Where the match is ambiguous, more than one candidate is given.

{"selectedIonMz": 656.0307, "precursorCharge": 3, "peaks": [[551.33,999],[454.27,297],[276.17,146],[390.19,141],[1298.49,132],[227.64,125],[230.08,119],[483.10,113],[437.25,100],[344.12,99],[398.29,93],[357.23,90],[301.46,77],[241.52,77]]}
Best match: RLSPPEC[Carbamidomethyl]LNASLLGGILR (confidence 55%)
Neutral mass: 1965.070 Da
Marked peaks: 551.33 -> b5; 454.27 -> b4; 276.17 -> b5++; 227.64 -> b4++; 437.25 -> b4-NH3; 357.23 -> b3

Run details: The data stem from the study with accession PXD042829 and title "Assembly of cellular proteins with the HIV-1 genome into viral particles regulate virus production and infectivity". The sample material stems from Homo sapiens. Recorded for this sample: strain: Jurkat Flp-In T-REx; material: GFP-trap immunoprecipitate from cell lysate. For digestion, trypsin was used. The instrument in this experiment was Q Exactive. Note that fragments of known charge are reported as if singly charged.